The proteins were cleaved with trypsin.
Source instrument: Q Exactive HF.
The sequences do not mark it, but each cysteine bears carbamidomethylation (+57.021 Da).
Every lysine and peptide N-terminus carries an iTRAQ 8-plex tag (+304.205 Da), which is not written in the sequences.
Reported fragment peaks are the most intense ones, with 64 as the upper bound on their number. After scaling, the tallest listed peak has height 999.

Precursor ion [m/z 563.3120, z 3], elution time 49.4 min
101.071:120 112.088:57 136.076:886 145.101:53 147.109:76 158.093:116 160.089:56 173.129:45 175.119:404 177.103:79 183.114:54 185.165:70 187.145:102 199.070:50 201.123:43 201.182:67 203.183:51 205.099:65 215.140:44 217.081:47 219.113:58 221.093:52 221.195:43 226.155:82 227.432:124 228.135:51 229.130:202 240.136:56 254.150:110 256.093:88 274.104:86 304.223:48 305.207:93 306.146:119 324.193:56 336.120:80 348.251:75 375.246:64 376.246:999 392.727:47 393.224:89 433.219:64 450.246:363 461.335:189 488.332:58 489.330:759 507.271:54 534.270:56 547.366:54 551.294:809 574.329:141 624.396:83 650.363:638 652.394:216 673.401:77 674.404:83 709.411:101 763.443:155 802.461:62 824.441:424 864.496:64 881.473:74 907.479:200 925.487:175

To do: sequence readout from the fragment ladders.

For the precursor at m/z 563.3120 in charge state 3+, the neutral mass is 1686.914 Da.

Stepping through the y ions from the C-terminus, beginning from water plus a proton (19.018):
y1 175.119: +156.101 = R
y3 393.224: +218.105 = a gap, perhaps A + F
y4 450.246: +57.022 = G
y5 551.294: +101.048 = T
y6 650.363: +99.069 = V
y7 763.443: +113.080 = L/I
y8 864.496: +101.053 = T
Beyond the last y ion, up to the whole peptide (MH+): 823.43 = an unresolved gap

b ions read from the N-terminal end; the starting point is a proton (1.007):
b1 376.246: +375.239 = A with the terminal +304.21
b2 489.330: +113.084 = L/I
b3 652.394: +163.064 = Y
b4 709.411: +57.017 = G
b5 824.441: +115.030 = D
b6 925.487: +101.046 = T

Combined: ALYGDTLVTG<gap 218.105>R. These steps give only the mass of each gap. L stands for leucine or isoleucine, which have the same mass.

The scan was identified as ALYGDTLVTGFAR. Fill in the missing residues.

218.105: FA, 218.106 by calculation
Calculated mass 1686.925 Da; observed 1686.914 Da.

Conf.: high, 99%
Peak assignments: y1 175.119; y3 393.224; y4 450.246; y5 551.294; y6 650.363; y7 763.443; y8 864.496; b1 376.246; b2 489.330; b3 652.394; b4 709.411; b5 824.441; b6 925.487; y1-NH3 158.093; y2-NH3 229.130; y4-NH3 433.219; y5-NH3 534.270; b6-H2O 907.479; a1 348.251; a2 461.335; a3 624.396; internal VT-CO 173.129; internal VT-H2O 183.114; internal TL-CO 187.145; internal DT-H2O 199.070; internal VT 201.123; internal TL 215.140; internal DT 217.081; internal FA 219.113; internal YG 221.093; internal GDT-H2O 256.093; internal GDT 274.104; internal TGF 306.146; internal YGD 336.120; imm(R-NH3) 112.088; imm(Y) 136.076